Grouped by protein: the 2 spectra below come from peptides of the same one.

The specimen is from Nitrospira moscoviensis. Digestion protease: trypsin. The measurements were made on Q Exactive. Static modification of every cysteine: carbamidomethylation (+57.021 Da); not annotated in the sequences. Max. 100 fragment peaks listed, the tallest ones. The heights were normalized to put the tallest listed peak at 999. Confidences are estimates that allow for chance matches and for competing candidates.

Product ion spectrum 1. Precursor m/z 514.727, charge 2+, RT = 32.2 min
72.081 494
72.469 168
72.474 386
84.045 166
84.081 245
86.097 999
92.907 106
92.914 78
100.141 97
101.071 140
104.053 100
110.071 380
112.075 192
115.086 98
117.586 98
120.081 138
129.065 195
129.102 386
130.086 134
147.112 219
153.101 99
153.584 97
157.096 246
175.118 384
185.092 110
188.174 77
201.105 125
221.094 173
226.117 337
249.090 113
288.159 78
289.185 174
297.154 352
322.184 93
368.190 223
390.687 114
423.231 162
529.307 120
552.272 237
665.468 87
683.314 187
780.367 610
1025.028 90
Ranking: {"M(ox)TPMETFR": 0.99}
Fragment matches: imm E-H2O 84.045, imm M 104.053, imm F 120.081, y1 175.118, b2-CH4SO 185.092, a2 221.094, b2 249.090, y2 322.184, y6++ 390.687, y3 423.231, y4 552.272, y5 683.314, y6 780.367

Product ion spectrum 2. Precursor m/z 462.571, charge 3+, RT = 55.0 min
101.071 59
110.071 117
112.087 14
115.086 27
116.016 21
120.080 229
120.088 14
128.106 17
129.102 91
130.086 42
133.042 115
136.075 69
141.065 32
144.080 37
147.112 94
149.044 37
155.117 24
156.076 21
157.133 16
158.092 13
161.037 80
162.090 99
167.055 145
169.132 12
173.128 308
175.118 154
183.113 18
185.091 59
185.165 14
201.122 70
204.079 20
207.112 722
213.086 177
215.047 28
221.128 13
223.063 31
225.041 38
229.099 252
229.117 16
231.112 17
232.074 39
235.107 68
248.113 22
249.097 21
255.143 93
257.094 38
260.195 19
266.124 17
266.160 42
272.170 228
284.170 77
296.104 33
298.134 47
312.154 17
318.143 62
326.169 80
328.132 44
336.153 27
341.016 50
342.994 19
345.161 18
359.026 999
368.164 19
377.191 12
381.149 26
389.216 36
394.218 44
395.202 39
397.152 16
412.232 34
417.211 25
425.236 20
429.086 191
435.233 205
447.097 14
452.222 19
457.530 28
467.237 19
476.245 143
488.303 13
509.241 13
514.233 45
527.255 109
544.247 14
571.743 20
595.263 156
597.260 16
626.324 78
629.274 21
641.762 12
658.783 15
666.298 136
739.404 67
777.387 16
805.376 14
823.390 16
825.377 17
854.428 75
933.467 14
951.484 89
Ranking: {"SFTVPDLVDQHK": 0.99}
Fragment matches: imm Q 101.071, imm H 110.071, imm F 120.080, y1-H2O 129.102, y1-NH3 130.086, y1 147.112, a2 207.112, b2 235.107, y2-H2O 266.160, y2 284.170, VPD internal 312.154, b3-H2O 318.143, PDL internal 326.169, b3 336.153, DQH internal 381.149, y3-H2O 394.218, y3-NH3 395.202, y3 412.232, b4-H2O 417.211, VPDL internal 425.236, y8-H2O++ 467.237, y8++ 476.245, y4-H2O 509.241, y4 527.255, y5 626.324, y6 739.404, y7 854.428, y8-H2O 933.467, y8 951.484

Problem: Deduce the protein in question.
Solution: Heat shock protein, Hsp20 family (NITMOv2_2172, A0A0K2GCK4).

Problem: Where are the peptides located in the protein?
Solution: MTPMETFR (6-13), SFTVPDLVDQHK (112-123).

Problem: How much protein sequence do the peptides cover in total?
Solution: 20 of 153 residues covered (13%).